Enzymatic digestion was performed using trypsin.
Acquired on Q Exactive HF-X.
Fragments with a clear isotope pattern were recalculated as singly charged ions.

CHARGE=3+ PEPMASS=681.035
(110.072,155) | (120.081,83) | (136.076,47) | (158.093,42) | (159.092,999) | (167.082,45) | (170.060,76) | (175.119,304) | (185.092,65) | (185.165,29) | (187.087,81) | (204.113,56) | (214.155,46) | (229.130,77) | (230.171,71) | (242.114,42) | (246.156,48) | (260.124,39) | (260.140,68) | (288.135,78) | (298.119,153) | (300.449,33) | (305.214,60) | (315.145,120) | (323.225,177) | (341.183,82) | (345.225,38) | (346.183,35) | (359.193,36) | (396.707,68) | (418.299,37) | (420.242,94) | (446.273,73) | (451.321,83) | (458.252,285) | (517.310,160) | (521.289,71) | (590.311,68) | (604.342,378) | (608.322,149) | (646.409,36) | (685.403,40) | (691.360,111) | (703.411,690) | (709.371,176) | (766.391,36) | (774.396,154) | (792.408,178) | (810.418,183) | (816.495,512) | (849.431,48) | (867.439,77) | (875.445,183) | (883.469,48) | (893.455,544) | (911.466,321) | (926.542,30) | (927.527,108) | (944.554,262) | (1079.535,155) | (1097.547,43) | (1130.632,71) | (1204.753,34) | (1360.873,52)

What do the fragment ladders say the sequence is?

The precursor at m/z 681.035 with charge 3+ has a neutral mass of 2040.083 Da.

Take water plus a proton (19.018) as the start and read the y series from the C-terminus:
y1 175.119: +156.101 = R
y2 246.156: +71.037 = A
y3 345.225: +99.069 = V
y4 446.273: +101.048 = T
y5 517.310: +71.037 = A
y6 604.342: +87.032 = S
y7 703.411: +99.069 = V
y8 816.495: +113.084 = L/I
y9 944.554: +128.059 = Q
y10 1130.632: +186.078 = W
Mass difference, last y ion to MH+: 910.46 = a gap, not read here

b fragments, read from the N-terminus, starting with one proton (1.007):
b1 420.242: +419.235 = D with the terminal +304.21
b2 521.289: +101.047 = T
b3 608.322: +87.033 = S
b4 709.371: +101.049 = T
b5 810.418: +101.047 = T
b6 911.466: +101.048 = T
b7 1097.547: +186.081 = W

It matches (tmtpro)-DTSTTTWQIVSATVAR, which is 2040.081 Da by calculation. Telling L from I takes more than these masses.

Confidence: 99%
Peak identities: y1 175.119, y2 246.156, y3 345.225, y4 446.273, y5 517.310, y6 604.342, y7 703.411, y8 816.495, y9 944.554, y10 1130.632, b1 420.242, b2 521.289, b3 608.322, b4 709.371, b5 810.418, b6 911.466, b7 1097.547, y1-NH3 158.093, y2-NH3 229.130, y7-H2O 685.403, y9-H2O 926.542, y9-NH3 927.527, b3-H2O 590.311, b4-H2O 691.360, b5-H2O 792.408, b6-H2O 893.455, b7-H2O 1079.535, a6 883.469, internal SAT-H2O 242.114, internal SAT 260.124, internal TW-CO 260.140, internal TW 288.135, internal WQ 315.145, internal VSAT 359.193, immonium W 159.092, whole tag 305.214